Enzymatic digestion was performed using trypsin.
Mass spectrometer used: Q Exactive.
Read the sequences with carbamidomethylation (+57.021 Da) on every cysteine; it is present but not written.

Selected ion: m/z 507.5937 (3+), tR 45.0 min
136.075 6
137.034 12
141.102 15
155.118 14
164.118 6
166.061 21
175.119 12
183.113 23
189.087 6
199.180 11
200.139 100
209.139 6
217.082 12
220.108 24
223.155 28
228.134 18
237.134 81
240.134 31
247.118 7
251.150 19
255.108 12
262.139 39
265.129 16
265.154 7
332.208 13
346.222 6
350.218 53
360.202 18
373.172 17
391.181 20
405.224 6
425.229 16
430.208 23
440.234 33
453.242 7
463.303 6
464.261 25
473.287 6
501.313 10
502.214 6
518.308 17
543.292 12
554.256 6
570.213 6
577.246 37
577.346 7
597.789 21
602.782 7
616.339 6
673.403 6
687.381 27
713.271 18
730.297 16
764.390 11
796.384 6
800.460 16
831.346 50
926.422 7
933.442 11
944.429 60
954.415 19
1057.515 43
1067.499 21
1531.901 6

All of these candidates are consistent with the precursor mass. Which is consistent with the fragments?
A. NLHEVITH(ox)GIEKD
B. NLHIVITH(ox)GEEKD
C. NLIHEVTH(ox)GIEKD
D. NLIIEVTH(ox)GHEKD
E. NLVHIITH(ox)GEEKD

Answer: E

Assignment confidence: probable, 90%
Ion assignments:
- 200.139: a2
- 228.134: b2
- 262.139: y2
- 350.218: LVH internal
- 373.172: y3-H2O
- 391.181: y3
- 463.303: LVHI internal
- 464.261: b4
- 502.214: y4-H2O
- 577.246: y5
- 577.346: b5
- 597.789: y10(2+)
- 673.403: b6-NH3
- 713.271: y6-NH3
- 730.297: y6
- 831.346: y7
- 926.422: y8-H2O
- 944.429: y8
- 1057.515: y9